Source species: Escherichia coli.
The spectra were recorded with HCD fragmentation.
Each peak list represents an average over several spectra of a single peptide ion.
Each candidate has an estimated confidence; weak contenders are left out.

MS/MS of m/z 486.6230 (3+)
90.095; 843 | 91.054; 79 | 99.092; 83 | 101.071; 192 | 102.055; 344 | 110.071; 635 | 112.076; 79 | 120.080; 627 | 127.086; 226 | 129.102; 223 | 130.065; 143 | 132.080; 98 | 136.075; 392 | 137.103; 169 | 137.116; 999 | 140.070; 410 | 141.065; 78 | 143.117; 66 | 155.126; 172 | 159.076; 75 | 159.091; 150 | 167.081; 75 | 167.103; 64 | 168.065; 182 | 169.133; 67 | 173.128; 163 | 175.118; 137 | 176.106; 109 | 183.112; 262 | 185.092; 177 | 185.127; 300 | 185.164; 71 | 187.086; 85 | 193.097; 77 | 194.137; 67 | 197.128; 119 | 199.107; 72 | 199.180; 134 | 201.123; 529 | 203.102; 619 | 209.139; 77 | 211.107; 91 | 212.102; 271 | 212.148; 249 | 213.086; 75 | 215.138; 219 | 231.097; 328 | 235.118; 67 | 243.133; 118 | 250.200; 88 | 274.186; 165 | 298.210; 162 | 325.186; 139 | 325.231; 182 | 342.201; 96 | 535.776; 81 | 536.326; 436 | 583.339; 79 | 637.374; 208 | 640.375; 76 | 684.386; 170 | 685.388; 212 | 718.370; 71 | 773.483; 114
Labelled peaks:
m/z 102.055: immonium E
m/z 137.116: y1-H2O+
m/z 155.126: y1+
m/z 194.137: y2-H2O+
m/z 203.102: a2+
m/z 212.148: y2+
m/z 213.086: b2-H2O+
m/z 231.097: b2+
m/z 325.231: y3+
m/z 536.326: y5+
m/z 637.374: y6+
m/z 773.483: y7+
Peptide candidates:
  TEVELLK(+8.01)TPNLGK(+8.01), probability 99%
PTMs: a heavy SILAC label on K7 and a heavy SILAC label on K13
Chemical formula: C52[13C]12H112N12[15N]4O21
Calculated mass: 1456.8472 Da
Explained intensity: 29%